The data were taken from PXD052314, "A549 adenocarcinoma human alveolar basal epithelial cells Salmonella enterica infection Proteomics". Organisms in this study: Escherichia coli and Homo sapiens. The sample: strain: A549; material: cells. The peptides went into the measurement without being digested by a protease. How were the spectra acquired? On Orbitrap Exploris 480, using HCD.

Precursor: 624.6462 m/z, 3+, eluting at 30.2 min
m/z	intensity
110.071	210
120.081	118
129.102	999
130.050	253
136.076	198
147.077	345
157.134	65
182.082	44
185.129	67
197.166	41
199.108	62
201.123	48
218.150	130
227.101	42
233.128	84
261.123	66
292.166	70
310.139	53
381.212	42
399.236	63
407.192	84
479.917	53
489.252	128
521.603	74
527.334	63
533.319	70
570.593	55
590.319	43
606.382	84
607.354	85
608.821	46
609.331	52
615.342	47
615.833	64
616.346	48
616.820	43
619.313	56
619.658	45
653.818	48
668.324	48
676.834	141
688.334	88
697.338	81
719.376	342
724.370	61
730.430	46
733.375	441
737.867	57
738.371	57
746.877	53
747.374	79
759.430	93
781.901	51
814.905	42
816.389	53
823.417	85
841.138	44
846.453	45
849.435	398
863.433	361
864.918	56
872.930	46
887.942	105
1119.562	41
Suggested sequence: PEESSPRRTPQSIPYQ (confidence 0.90)
Mods: none
Formula: C80H126N24O28
Monoisotopic mass: 1870.9173 Da
Bonds covered: 6 of 15
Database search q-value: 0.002
Protein: Monoglyceride lipase (MGLL, Q99685)
Protein's organism: Homo sapiens
Neutral mass: 1870.917 Da
Order not fixed by the main ion series: E3-S12
Identified fragments:
* 733.38 = b13++
* 863.43 = b15++
* 147.08 = y1
* 130.05 = y1-NH3
* 136.08 = imm(Y)
* 676.83 = b12++
* 887.94 = y15++
* 823.42 = y14++
* 407.19 = y3
* 199.11 = a2
* 724.37 = b13-H2O++
* 310.14 = y2
* 781.90 = b14++
* 668.32 = b12-NH3++
* 227.10 = b2
* 814.91 = y14-NH3++
* 1119.56 = b10-H2O